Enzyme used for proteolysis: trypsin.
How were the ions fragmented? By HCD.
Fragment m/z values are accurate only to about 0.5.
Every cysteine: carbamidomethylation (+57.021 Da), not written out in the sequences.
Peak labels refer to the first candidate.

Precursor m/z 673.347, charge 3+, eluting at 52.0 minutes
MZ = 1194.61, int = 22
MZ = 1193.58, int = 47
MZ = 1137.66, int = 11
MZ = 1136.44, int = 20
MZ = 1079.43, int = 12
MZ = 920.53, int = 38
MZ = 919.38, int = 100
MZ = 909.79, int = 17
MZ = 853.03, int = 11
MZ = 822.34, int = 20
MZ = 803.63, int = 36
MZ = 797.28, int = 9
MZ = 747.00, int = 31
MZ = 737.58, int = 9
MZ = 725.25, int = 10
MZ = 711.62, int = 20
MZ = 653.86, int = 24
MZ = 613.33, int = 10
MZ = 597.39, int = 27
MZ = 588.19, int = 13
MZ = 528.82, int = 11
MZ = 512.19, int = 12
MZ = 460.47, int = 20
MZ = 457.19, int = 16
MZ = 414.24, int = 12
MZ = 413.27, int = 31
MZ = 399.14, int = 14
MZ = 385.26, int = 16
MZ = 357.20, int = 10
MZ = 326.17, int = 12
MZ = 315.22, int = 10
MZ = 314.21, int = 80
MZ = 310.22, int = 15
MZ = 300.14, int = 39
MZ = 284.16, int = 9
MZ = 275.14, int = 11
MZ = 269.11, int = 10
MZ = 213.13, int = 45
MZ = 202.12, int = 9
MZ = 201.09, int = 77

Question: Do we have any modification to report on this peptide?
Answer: The answer is no.

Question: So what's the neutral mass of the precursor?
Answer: M = (m/z − 1.00728) × 3 = 2017.019 Da.

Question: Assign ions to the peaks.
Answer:
| m/z | ion |
|---|---|
| 201.09 | b2 |
| 310.22 | y2 |
| 314.21 | b3 |
| 385.26 | a4 |
| 413.27 | b4 |
| 414.24 | b4 M+1 |
| 457.19 | y3 |
| 460.47 | y7^2 |
| 588.19 | y4 |
| 597.39 | b6 or y10^2 |
| 653.86 | y11^2 |
| 711.62 | y12^2 |
| 725.25 | y5 |
| 747.00 | y13^2 |
| 803.63 | y14^2 |
| 822.34 | y6 |
| 853.03 | y15^2 |
| 909.79 | y16^2 |
| 919.38 | y7 |
| 920.53 | y7 M+1 |
| 1079.43 | y8 |
| 1136.44 | y9 |
| 1193.58 | y10 |
| 1194.61 | y10 M+1 |

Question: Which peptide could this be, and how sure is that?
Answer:
1. TVLVIADLGGCPPHMFYK (confidence 0.99)

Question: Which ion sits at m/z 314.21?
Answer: Identity of m/z 314.21: b3 - the first 3 residues (TVL), charge 1+.

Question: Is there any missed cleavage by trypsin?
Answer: None were missed.